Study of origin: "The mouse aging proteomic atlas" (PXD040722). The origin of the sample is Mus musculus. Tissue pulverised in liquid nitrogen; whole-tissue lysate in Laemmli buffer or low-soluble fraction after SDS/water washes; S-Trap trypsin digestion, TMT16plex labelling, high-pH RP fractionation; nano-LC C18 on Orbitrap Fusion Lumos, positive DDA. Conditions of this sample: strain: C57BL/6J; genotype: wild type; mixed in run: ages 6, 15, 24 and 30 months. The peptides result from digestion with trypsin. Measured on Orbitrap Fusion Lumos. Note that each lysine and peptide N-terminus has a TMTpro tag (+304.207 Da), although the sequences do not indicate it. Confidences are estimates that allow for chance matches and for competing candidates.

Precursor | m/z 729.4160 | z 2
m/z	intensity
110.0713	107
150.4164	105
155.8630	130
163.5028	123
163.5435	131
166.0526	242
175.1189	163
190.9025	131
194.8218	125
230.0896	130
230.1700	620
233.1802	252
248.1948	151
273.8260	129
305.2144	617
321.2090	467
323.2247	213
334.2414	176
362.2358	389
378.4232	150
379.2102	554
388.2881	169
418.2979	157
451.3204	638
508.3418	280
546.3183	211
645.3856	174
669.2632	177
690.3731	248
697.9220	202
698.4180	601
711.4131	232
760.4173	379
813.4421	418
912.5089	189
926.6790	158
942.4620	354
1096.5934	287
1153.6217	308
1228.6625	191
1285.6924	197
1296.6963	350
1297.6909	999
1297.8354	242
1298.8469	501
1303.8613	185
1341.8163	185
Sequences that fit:
- GPSVDW(kyn)GK [90%]
Elemental formula: C53[13C]14H106N12[15N]4O19
Theoretical neutral mass: 1456.8171 Da
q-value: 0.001
Protein's organism: Mus musculus
Annotation: {"451.32": "y1", "508.34": "y2", "698.42": "y3", "813.44": "y4", "912.51": "y5", "1096.59": "y7", "362.24": "b1", "546.32": "b3", "645.39": "b4", "760.42": "b5", "334.24": "a1", "305.21": "whole tag"}